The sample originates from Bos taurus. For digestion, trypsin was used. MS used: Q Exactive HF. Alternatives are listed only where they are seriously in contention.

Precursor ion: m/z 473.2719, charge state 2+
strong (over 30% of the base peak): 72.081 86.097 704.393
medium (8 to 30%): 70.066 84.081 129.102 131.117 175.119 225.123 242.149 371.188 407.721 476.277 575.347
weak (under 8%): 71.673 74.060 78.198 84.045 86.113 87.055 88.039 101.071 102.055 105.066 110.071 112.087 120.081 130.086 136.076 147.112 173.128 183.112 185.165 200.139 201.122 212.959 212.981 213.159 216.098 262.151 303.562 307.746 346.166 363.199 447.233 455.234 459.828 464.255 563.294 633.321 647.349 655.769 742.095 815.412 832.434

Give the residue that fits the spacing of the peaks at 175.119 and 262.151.
The spacing comes out at 87.032. That corresponds to serine (S), residue mass 87.032.

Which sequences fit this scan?
LQEVLTSR, probability 0.99

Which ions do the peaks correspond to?
175.119 is y1, 262.151 is y2, 363.199 is y3, 476.277 is y4, 575.347 is y5, 704.393 is y6, 242.149 is b2, 371.188 is b3, 346.166 is y3-17, 815.412 is y7-17, 407.721 is y7-18(2+), 225.123 is b2-17, 185.165 is internal VL-28, 213.159 is internal VL, 72.081 is V immonium, 74.060 is T immonium, 84.045 is E-18 immonium, 86.097 is L/I immonium, 101.071 is Q immonium, 102.055 is E immonium, 112.087 is R-17 immonium

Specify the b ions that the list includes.
b2 and b3.

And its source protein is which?
Golgin B1 (GOLGB1, A0AAA9SMB5), residues 1190 to 1197.

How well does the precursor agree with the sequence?
theoretical_mz=473.2718; error=+0.2 ppm.